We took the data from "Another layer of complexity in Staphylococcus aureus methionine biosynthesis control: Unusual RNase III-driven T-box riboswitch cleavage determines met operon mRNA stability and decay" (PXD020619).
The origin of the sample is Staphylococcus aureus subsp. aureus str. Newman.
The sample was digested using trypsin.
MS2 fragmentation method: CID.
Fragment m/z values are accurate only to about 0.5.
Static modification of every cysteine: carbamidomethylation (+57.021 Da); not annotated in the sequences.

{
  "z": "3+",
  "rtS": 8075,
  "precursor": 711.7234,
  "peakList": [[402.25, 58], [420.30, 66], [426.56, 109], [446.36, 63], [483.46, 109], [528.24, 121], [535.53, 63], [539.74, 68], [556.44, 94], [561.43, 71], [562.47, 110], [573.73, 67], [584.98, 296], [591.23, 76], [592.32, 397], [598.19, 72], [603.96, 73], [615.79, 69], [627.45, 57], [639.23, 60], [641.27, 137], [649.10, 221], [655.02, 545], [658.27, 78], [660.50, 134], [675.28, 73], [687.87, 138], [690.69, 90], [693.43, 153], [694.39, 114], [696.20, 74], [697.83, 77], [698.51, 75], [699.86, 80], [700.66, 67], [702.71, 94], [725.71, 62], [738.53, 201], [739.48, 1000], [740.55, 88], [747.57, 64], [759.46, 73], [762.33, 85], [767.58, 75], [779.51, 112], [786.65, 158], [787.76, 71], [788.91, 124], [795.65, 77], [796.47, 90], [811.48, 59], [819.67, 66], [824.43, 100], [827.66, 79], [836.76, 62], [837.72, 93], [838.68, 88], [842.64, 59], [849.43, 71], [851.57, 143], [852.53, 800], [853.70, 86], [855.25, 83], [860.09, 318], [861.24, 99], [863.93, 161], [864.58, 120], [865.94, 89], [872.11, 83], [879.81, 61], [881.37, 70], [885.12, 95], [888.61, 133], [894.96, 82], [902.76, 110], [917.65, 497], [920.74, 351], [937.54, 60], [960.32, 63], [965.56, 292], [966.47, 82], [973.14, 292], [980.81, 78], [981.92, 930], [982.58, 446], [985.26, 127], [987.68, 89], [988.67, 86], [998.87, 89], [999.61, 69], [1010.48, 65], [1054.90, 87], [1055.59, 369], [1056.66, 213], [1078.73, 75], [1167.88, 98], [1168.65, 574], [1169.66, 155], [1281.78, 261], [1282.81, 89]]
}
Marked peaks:
739.48  y6+
981.92  y16++
852.53  y7+
1168.65  b10+
655.02  y16+++
917.65  y15++
592.32  y5+
1055.59  b9+
860.09  y14++
584.98  b10++
965.56  y8+
1281.78  b11+
1056.66  b9+ isotope
786.65  y13++
1169.66  b10+ isotope
528.24  b9++
483.46  y8++
1282.81  b11+ isotope
740.55  y6+ isotope
853.70  y7+ isotope
966.47  y8+ isotope
1078.73  y9+
420.30  y3+
Match: AVEDFK(+8.01)DLEIILFGDEK(+8.01)K(+8.01), 99%
PTMs: a heavy SILAC label on K6, a heavy SILAC label on K17 and a heavy SILAC label on K18; Formula: C79[13C]18H153N15[15N]6O31; Monoisotopic mass: 2132.1467 Da; Precursor mass error: +0.8 ppm; Intensity explained: 49%; Bonds covered: 10 of 17; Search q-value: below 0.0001; Stretches of unproven order: A1-V2, K6-E9, G14-D15, E16-K18